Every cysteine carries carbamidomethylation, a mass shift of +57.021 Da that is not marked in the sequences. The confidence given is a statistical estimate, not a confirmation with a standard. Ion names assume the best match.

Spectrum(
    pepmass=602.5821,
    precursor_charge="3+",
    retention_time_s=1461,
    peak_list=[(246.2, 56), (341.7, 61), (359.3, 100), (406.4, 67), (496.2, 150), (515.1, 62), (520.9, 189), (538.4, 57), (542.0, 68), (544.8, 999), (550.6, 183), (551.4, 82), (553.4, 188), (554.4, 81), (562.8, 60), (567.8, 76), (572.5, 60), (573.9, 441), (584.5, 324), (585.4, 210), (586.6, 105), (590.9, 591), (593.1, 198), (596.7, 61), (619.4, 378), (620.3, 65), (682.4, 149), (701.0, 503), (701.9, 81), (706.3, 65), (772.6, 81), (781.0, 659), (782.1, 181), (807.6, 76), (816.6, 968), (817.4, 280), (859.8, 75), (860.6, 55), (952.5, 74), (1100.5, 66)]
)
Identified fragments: 359.3 is y3, 496.2 is y4, 553.4 is y5, 682.4 is y6, 341.7 is y6++, 406.4 is y7++, 1100.5 is y9, 550.6 is y9++, 619.4 is y10++, 701.0 is y11++, 859.8 is y14++, 573.9 is y14+++, 706.3 is b6, 562.8 is b9++, 520.9 is b13+++ or y12+++, 544.8 is y13+++ or b14+++, 781.0 is y12++ or b13++, 816.6 is y13++ or b14++, 596.7 is prec-H2O+++, 554.4 is y5 13C
Best candidate: SSACYHCEEEGHLAR
Match probability: 99%
Chemical formula: C72H108N24O27S2 | Calculated monoisotopic mass: 1804.7257 Da | Error: -0.7 ppm | Explained intensity: 66% | Bonds covered: 9 of 14 | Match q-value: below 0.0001 | Observed mass: 1804.724 Da | Order not fixed by the main ion series: S2-C4, C7-E8, L13-R15

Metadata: The sample material stems from Magallana gigas. Sample details: material: gill mitochondria; extract: phosphoprotein-enriched mitochondrial proteins. Protein cleavage by trypsin. For these spectra the fragmentation method was CID. Low-resolution MS/MS; allow 0.5 m/z on fragment masses.